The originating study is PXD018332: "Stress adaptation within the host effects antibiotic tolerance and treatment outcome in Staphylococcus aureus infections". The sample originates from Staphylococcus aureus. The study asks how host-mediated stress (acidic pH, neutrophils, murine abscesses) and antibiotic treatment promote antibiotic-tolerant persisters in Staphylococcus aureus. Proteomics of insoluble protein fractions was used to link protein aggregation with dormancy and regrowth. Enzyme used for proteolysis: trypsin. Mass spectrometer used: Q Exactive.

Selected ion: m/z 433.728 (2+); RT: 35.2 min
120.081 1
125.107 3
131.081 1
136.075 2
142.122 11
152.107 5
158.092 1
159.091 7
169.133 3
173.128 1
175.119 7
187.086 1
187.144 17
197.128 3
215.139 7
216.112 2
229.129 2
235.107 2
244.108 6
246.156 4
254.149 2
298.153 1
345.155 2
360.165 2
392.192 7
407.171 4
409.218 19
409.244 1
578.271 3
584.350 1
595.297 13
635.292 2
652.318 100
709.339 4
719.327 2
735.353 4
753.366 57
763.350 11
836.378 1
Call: LTGWYAR
Reliability: very high, 99%
Other contenders: n/a
Modified residues: none; Formula: C41H59N11O10; Share of listed intensity explained: 85%; Bond coverage: 6 of 6
Assignments: 136.075 is imm. Y; 158.092 is y1-NH3; 159.091 is imm. W; 175.119 is y1; 187.144 is a2; 197.128 is b2-H2O; 215.139 is b2; 216.112 is GW-CO internal; 229.129 is y2-NH3; 235.107 is YA internal; 244.108 is GW internal; 246.156 is y2; 254.149 is b3-H2O; 298.153 is y4 2+; 345.155 is TGW internal; 392.192 is y3-NH3; 407.171 is GWY internal; 409.218 is y3; 578.271 is y4-NH3; 595.297 is y4; 635.292 is y5-NH3; 652.318 is y5; 735.353 is y6-H2O; 753.366 is y6